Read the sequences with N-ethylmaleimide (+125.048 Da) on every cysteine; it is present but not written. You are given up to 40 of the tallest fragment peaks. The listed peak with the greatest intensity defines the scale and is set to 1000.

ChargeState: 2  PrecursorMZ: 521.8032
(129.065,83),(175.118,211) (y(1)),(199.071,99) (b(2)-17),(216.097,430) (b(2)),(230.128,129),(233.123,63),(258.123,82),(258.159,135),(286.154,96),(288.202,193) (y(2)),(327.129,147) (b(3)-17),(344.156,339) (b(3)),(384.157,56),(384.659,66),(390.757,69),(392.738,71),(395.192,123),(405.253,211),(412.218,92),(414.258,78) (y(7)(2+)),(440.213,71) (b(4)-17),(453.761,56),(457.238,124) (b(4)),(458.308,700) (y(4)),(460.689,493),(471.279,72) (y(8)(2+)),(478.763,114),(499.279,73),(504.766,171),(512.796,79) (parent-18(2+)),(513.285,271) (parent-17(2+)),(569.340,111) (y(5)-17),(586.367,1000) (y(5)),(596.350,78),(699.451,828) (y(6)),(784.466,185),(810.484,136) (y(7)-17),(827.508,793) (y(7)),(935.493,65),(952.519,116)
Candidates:
* TNQLQGLIR (high)
Mods: none
Molecular formula: C44H79N15O14
Calculated mass: 1041.5931 Da
Intensity explained: 68%
Backbone bonds with an ion: 7 of 8
Measured neutral mass: 1041.592 Da
Order taken from the database: G6-L7

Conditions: Species in the dataset: Yarrowia lipolytica and Rhodotorula toruloides. Recorded for this sample: strain: IFO0880; material: cells; method: label-free data-dependent acquisition, Orbitrap Fusion Lumos. The peptides result from digestion with trypsin. These are HCD spectra.